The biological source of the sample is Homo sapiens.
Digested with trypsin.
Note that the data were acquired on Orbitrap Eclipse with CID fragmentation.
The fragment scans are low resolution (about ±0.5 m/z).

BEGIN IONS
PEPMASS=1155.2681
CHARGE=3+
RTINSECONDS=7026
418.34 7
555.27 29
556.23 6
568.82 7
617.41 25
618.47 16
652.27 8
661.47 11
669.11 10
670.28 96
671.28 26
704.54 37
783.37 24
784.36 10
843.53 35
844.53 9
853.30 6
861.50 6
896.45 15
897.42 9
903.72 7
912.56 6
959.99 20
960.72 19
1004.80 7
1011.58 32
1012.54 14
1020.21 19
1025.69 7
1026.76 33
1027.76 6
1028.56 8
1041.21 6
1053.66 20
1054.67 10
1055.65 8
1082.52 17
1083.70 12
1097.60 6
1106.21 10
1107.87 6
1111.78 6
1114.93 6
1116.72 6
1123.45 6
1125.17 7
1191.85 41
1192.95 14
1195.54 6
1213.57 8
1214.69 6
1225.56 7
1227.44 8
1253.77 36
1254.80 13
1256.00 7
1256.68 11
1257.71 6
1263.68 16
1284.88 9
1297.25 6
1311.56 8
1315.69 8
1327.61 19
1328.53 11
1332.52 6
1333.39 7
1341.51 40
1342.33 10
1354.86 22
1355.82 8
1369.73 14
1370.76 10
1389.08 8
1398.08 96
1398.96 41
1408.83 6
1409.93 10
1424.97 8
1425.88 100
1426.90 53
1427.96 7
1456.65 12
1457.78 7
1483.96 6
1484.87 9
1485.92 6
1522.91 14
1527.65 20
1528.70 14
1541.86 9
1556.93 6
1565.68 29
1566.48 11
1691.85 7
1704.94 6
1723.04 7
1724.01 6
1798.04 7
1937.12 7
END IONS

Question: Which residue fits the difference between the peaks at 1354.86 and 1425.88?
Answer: The step is 71.02; alanine (A) has residue mass 71.04 and matches it.

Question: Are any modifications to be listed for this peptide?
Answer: Yes, namely a TMTpro tag on the N-terminus and carbamidomethylation on C29.

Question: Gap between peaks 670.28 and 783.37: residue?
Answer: A difference of 113.09 is observed; it matches leucine or isoleucine (L/I), residue mass 113.08.

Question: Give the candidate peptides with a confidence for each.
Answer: (+304.21)-IAGAPEPLTVTAPSLTIAENMADLIDGYC(+57.02)R
Chance of being right: 99%

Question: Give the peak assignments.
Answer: 555.27 is y4; 670.28 is y5; 783.37 is y6; 896.45 is y7; 1011.58 is y8; 1082.52 is y9; 1213.57 is y10; 1327.61 is y11; 1456.65 is y12; 1527.65 is y13; 1020.21 is y18(2+); 1106.21 is y20(2+); 418.34 is b1; 617.41 is b4; 843.53 is b6; 1053.66 is b8; 1253.77 is b10; 1354.86 is b11; 1425.88 is b12; 1522.91 is b13; 1723.04 is b15; 1937.12 is b17; 1004.80 is b18(2+); 1191.85 is b21(2+); 1227.44 is b22(2+); 1284.88 is b23(2+); 1341.51 is b24(2+); 1398.08 is b25(2+); 1483.96 is b27(2+); 1565.68 is b28(2+); 652.27 is y5-H2O; 1195.54 is y10-H2O; 1704.94 is b15-H2O; 903.72 is b16-H2O(2+); 1389.08 is b25-H2O(2+); 1025.69 is a8; 556.23 is y4 iso1; 671.28 is y5 iso1; 784.36 is y6 iso1; 844.53 is b6 iso1; 897.42 is y7 iso1; 1012.54 is y8 iso1; 1054.67 is b8 iso1; 1083.70 is y9 iso1; 1214.69 is y10 iso1; 1254.80 is b10 iso1; 1328.53 is y11 iso1; 1355.82 is b11 iso1; 1426.90 is b12 iso1; 1457.78 is y12 iso1; 1528.70 is y13 iso1; 1724.01 is b15 iso1

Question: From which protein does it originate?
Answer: Focal adhesion kinase 1 (PTK2, Q05397), residues 320 to 349.

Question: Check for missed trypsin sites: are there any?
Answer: No.

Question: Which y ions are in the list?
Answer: y4, y5, y6, y7, y8, y9, y10, y11, y12, y13, y18 and y20.